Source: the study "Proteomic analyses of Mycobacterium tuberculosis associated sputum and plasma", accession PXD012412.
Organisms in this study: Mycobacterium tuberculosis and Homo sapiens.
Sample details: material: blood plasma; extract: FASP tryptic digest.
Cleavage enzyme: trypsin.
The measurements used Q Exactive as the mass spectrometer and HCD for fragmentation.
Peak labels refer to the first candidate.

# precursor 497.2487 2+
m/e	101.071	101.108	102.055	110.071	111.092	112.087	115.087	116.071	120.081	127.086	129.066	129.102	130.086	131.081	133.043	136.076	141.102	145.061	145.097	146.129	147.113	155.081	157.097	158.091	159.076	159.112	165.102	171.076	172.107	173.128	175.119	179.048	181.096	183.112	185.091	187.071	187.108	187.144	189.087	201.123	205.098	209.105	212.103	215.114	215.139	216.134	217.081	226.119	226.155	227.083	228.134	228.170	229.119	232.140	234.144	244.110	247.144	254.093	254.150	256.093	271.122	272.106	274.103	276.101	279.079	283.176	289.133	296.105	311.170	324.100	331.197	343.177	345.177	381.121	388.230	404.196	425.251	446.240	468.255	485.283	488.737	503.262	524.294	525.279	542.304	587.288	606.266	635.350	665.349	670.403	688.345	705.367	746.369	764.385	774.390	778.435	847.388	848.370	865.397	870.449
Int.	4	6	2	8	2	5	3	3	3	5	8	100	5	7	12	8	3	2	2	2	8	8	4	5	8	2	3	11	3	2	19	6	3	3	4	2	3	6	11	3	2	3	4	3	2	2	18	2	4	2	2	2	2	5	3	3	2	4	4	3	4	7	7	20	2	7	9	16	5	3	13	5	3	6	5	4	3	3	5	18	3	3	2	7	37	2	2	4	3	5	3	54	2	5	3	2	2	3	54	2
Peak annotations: 101.108 -> a1, 112.087 -> immonium R-NH3, 133.043 -> immonium C(cam), 136.076 -> immonium Y, 158.091 -> y1-NH3, 175.119 -> y1, 212.103 -> int. GPG, 215.114 -> y2-NH3, 232.140 -> y2, 254.150 -> int. PGV, 271.122 -> b2-H2O, 272.106 -> b2-NH3, 289.133 -> b2, 311.170 -> int. GPGV, 381.121 -> int. C[Carbamidomethyl]YG, 388.230 -> y4, 468.255 -> y5-NH3, 485.283 -> y5, 488.737 -> p-NH3²⁺, 525.279 -> y6-NH3, 542.304 -> y6, 606.266 -> b5, 688.345 -> y7-NH3, 705.367 -> y7, 848.370 -> y8-NH3, 865.397 -> y8
Interpretation: KC[Carbamidomethyl]YGPGVGR
Assignment confidence: confident, 99%
Theoretical neutral mass: 992.4862 Da
Intensity explained: 40%
Cleavages seen: 7 of 8
From protein: CD5 antigen-like (CD5L, O43866)
Protein positions: 299-307
Organism: Homo sapiens
Measured neutral mass: 992.483 Da